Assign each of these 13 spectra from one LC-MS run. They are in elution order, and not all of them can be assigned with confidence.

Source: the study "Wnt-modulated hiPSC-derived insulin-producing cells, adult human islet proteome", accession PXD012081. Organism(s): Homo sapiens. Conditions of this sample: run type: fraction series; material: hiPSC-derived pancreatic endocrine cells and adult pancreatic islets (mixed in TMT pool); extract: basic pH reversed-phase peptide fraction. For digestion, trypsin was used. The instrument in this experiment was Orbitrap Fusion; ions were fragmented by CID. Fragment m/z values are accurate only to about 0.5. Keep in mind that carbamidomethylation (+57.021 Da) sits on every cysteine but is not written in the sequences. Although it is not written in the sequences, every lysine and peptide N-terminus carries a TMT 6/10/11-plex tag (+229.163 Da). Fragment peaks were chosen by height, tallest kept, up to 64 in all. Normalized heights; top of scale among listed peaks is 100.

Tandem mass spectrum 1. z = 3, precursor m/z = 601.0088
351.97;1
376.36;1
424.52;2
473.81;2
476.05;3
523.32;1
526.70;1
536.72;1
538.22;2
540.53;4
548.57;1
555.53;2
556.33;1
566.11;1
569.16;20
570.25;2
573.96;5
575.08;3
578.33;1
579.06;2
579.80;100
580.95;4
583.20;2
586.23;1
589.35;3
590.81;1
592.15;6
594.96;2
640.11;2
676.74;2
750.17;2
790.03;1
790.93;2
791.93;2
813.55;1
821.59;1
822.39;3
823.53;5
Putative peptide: FKSEEQAM(ox)K
Confidence: very likely, 90%
Alternative assignments: n/a
Theoretical neutral mass: 1800.0060 Da | Precursor mass error: -0.8 ppm | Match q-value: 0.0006 | Residues whose order the peaks leave open: F1-E5, Q6-A7, M8-K9
Fragment assignments:
m/z 540.53: b5++
m/z 640.11: b7++

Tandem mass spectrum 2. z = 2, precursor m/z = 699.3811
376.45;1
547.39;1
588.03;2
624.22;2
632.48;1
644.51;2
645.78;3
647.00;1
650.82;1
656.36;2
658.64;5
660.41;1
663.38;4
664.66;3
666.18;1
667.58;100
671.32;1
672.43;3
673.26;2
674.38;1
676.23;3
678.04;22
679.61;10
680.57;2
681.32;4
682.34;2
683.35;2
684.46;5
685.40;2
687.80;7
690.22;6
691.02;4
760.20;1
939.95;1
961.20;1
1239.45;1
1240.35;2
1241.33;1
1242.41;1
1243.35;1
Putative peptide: TLM(ox)EMNGK
Confidence: very likely, 85%
Alternative assignments: TLMEM(ox)NGK [long shot, 5%]
The doubt is over which residue is modified.
Theoretical neutral mass: 1396.7460 Da | Precursor mass error: +1.2 ppm | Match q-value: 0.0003 | Residues whose order the peaks leave open: T1-E4, M5-K8
Fragment assignments under the best match:
m/z 678.04: y4

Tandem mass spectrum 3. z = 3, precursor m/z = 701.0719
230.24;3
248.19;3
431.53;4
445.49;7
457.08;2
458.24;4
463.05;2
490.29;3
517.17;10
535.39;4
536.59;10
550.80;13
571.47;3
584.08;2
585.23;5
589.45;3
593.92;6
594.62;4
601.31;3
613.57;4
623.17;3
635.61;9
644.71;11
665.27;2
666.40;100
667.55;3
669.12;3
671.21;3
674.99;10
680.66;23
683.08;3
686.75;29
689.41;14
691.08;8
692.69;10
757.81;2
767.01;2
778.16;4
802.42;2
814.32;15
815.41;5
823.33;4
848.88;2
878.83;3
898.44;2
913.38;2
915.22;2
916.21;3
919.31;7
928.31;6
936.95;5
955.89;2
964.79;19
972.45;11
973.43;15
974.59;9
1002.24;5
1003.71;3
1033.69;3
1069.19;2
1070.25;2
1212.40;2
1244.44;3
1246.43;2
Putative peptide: SKQSPISTPTSPGSLR
Confidence: very likely, 90%
Alternative assignments: n/a
Theoretical neutral mass: 2100.1945 Da | Precursor mass error: -0.3 ppm | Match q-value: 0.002 | Residues whose order the peaks leave open: S1-Q3, S4-I6, T10-R16
Fragment assignments:
m/z 814.32: y8
m/z 458.24: y9++
m/z 802.42: b3
m/z 550.80: b6++
m/z 644.71: b8++
m/z 692.69: b9++
m/z 635.61: b8-H2O++
m/z 815.41: y8 M+1

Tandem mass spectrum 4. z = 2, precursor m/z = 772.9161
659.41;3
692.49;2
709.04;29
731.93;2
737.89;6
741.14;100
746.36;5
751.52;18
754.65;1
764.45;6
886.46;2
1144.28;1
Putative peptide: M(ox)MVM(ox)VTASGK
Confidence: long shot, 25%
Alternative assignments: M(ox)M(ox)VMVTASGK [long shot, 20%]; MM(ox)VM(ox)VTASGK [long shot, 15%]
The doubt is over which residue is modified.
Fragment assignments under the best match: no assignments

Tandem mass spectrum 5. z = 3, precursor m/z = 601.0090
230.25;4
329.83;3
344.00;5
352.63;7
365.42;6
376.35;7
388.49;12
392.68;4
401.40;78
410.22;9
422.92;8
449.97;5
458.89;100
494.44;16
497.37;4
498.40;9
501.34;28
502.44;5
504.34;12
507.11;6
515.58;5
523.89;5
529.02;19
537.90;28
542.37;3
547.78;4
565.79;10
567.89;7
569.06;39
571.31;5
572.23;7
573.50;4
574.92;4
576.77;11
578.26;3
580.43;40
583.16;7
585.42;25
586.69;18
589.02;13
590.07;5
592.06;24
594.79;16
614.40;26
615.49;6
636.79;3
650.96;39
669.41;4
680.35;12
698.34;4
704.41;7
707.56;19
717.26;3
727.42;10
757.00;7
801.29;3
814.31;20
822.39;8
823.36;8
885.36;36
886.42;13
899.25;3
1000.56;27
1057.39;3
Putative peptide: RQATDDASLLIVNR
Confidence: near certain, 99%
Alternative assignments: n/a
Theoretical neutral mass: 1800.0057 Da | Precursor mass error: -0.3 ppm | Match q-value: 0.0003 | Residues whose order the peaks leave open: R1-A3, T4-D5, N13-R14
Fragment assignments:
m/z 501.34: y4
m/z 614.40: y5
m/z 727.42: y6
m/z 885.36: y8
m/z 1000.56: y9
m/z 585.42: b3
m/z 801.29: b5
m/z 401.40: b5++
m/z 458.89: b6++
m/z 494.44: b7++
m/z 537.90: b8++
m/z 594.79: b9++
m/z 650.96: b10++
m/z 707.56: b11++
m/z 757.00: b12++
m/z 497.37: b2-NH3
m/z 669.41: b4-NH3
m/z 529.02: b8-H2O++
m/z 814.31: y7 or b13++
m/z 502.44: y4 M+1
m/z 615.49: y5 M+1
m/z 886.42: y8 M+1

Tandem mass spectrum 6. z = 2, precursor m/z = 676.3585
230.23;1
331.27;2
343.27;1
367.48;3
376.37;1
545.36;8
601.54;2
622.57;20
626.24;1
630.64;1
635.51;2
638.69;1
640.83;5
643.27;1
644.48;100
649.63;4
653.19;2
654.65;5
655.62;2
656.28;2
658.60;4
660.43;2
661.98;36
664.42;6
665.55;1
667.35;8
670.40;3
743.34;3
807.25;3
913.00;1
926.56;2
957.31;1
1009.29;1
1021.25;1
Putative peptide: ISDISM(ox)EVGR
Confidence: very likely, 90%
Alternative assignments: n/a
Theoretical neutral mass: 1350.7016 Da | Precursor mass error: +0.6 ppm | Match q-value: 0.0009 | Residues whose order the peaks leave open: I1-D3, S5-R10
Fragment assignments:
m/z 807.25: y7
m/z 545.36: b3
m/z 658.60: b4
m/z 667.35: prec-H2O++

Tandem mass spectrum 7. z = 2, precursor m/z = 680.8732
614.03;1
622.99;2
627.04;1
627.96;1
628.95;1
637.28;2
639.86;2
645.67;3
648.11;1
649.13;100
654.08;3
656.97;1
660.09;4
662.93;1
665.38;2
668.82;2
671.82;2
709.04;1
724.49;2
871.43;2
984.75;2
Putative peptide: M(ox)LFSTCK
Confidence: very likely, 90%
Alternative assignments: n/a
Theoretical neutral mass: 1359.7296 Da | Precursor mass error: +1.6 ppm | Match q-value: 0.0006 | Residues whose order the peaks leave open: F3-K7
Fragment assignments:
m/z 871.43: y5
m/z 984.75: y6

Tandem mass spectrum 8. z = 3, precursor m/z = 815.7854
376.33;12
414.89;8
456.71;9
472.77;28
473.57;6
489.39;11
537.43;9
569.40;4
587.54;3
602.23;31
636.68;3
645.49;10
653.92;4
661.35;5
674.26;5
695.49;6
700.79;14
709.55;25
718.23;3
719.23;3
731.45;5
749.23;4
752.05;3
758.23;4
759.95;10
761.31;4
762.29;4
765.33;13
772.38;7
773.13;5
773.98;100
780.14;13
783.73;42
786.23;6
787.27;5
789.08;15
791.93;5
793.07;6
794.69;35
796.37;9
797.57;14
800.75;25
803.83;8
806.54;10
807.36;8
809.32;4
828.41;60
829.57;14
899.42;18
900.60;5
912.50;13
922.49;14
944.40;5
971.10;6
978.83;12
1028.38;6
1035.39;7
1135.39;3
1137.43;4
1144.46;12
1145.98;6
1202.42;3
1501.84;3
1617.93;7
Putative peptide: KNQDEESQEAPELLK
Confidence: near certain, 99%
Alternative assignments: n/a
Theoretical neutral mass: 2444.3367 Da | Precursor mass error: -1.0 ppm | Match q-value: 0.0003 | Residues whose order the peaks leave open: N2-D4
Fragment assignments:
m/z 376.33: y1
m/z 489.39: y2
m/z 602.23: y3
m/z 731.45: y4
m/z 828.41: y5
m/z 414.89: y5++
m/z 899.42: y6
m/z 1028.38: y7
m/z 1501.84: y11
m/z 587.54: b1
m/z 944.40: b4
m/z 472.77: b4++
m/z 537.43: b5++
m/z 1202.42: b6
m/z 645.49: b7++
m/z 709.55: b8++
m/z 773.98: b9++
m/z 1617.93: b10
m/z 922.49: b12++
m/z 978.83: b13++
m/z 700.79: b8-NH3++ or b8-H2O++
m/z 765.33: b9-NH3++ or b9-H2O++
m/z 900.60: y6 M+1

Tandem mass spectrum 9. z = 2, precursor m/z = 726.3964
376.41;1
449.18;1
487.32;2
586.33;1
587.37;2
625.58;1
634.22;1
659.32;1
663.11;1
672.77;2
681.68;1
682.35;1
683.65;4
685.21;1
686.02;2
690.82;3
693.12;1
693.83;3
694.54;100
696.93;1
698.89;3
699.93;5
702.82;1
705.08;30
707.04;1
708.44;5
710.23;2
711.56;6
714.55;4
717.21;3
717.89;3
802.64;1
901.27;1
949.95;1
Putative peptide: QEVALFAAAM(ox)R
Confidence: very likely, 90%
Alternative assignments: n/a
Theoretical neutral mass: 1450.7805 Da | Precursor mass error: -1.6 ppm | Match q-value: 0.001 | Residues whose order the peaks leave open: Q1-R11
Fragment assignments: no assignments

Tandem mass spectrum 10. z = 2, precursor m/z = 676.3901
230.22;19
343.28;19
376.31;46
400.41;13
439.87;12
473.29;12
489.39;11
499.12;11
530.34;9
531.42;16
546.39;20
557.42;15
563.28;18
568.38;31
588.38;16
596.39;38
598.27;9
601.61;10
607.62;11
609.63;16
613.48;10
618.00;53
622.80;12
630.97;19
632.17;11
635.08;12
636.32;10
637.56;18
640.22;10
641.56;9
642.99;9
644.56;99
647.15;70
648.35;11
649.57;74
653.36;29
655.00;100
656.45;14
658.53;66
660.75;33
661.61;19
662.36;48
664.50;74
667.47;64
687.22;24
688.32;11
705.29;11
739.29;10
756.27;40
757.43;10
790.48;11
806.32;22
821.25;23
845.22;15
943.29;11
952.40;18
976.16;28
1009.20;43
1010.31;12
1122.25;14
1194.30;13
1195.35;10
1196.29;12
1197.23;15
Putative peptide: LGPVPPGLCGR
Confidence: very likely, 90%
Alternative assignments: n/a
Theoretical neutral mass: 1350.7645 Da | Precursor mass error: +0.9 ppm | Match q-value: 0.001 | Residues whose order the peaks leave open: P3-V4, G7-R11
Fragment assignments:
m/z 756.27: y7
m/z 952.40: y9
m/z 1009.20: y10
m/z 343.28: b1
m/z 400.41: b2
m/z 596.39: b4
m/z 790.48: b6
m/z 739.29: y7-NH3
m/z 568.38: a4
m/z 667.47: prec-H2O++
m/z 757.43: y7 M+1
m/z 1010.31: y10 M+1

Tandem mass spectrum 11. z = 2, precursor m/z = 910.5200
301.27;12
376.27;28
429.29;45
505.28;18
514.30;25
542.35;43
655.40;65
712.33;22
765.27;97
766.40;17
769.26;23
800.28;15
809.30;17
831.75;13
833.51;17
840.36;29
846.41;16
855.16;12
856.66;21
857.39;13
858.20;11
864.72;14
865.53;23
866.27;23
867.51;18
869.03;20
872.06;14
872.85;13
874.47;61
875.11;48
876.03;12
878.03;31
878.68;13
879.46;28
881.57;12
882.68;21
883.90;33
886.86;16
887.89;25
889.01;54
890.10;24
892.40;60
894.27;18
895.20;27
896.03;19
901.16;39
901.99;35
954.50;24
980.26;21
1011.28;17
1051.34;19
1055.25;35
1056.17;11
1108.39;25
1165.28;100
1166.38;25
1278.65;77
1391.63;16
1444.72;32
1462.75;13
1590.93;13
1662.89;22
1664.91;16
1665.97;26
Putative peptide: AQILGGANTPYEK
Confidence: near certain, 99%
Alternative assignments: n/a
Theoretical neutral mass: 1819.0245 Da | Precursor mass error: +0.5 ppm | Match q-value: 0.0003 | Residues whose order the peaks leave open: P10-Y11
Fragment assignments:
m/z 376.27: y1
m/z 505.28: y2
m/z 765.27: y4
m/z 866.27: y5
m/z 980.26: y6
m/z 1051.34: y7
m/z 1108.39: y8
m/z 1165.28: y9
m/z 1278.65: y10
m/z 1391.63: y11
m/z 301.27: b1
m/z 429.29: b2
m/z 542.35: b3
m/z 655.40: b4
m/z 712.33: b5
m/z 769.26: b6
m/z 840.36: b7
m/z 954.50: b8
m/z 1444.72: b12
m/z 514.30: a3
m/z 901.16: prec-H2O++
m/z 766.40: y4 M+1
m/z 1166.38: y9 M+1

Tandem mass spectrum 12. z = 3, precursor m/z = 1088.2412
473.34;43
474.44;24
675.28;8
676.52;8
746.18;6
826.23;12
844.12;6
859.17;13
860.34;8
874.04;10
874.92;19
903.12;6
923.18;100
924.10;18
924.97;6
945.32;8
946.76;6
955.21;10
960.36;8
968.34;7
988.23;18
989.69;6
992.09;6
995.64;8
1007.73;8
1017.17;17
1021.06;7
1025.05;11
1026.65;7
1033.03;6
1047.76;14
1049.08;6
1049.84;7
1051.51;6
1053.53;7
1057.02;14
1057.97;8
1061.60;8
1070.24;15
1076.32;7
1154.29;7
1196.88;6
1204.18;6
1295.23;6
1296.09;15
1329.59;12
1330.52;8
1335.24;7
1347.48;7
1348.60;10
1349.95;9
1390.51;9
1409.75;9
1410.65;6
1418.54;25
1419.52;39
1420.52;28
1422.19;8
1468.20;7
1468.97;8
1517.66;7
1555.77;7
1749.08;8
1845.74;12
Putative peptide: TDGGDALSEQSGAPPPSTLVQGPQGKPGR
Confidence: very likely, 90%
Alternative assignments: n/a
Theoretical neutral mass: 3261.6995 Da | Precursor mass error: +0.7 ppm | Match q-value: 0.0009 | Residues whose order the peaks leave open: T1-D5, L7-G12, P16-P23, Q24-R29
Fragment assignments:
m/z 826.23: y14++
m/z 874.92: y15++
m/z 923.18: y16++
m/z 675.28: b5
m/z 746.18: b6
m/z 1347.48: b12
m/z 1418.54: b13
m/z 1196.88: b23++
m/z 1007.73: y8-H2O
m/z 1329.59: b12-H2O

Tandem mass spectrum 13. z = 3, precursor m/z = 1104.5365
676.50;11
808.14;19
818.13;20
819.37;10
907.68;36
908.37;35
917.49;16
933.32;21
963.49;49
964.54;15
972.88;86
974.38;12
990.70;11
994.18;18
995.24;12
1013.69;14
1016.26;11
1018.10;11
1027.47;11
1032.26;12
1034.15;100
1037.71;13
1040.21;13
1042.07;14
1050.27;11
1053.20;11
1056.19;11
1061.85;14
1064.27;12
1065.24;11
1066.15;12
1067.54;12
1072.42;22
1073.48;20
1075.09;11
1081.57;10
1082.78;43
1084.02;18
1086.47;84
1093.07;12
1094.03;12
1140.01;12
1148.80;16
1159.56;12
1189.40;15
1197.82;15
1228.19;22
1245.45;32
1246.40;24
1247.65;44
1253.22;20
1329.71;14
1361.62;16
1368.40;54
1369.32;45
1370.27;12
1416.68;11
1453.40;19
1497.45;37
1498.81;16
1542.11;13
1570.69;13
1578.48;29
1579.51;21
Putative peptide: CCEEWVCDEPKDQTVVGPALAAYR
Confidence: very likely, 90%
Alternative assignments: n/a
Theoretical neutral mass: 3310.5827 Da | Precursor mass error: +1.5 ppm | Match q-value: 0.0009 | Residues whose order the peaks leave open: C1-E4, V6-C7, P10-D12, Q13-T14, G17-L20, A21-R24
Fragment assignments:
m/z 818.13: y8
m/z 917.49: y9
m/z 1016.26: y10
m/z 1245.45: y12
m/z 907.68: y15++
m/z 972.88: y16++
m/z 1159.56: y19++
m/z 808.14: b4
m/z 994.18: b5
m/z 1253.22: b7
m/z 1368.40: b8
m/z 1497.45: b9
m/z 1034.15: b12++
m/z 1148.80: b14++
m/z 1197.82: b15++
m/z 1247.65: b16++
m/z 1416.68: b20++
m/z 995.24: b5 M+1
m/z 1246.40: y12 M+1
m/z 1369.32: b8 M+1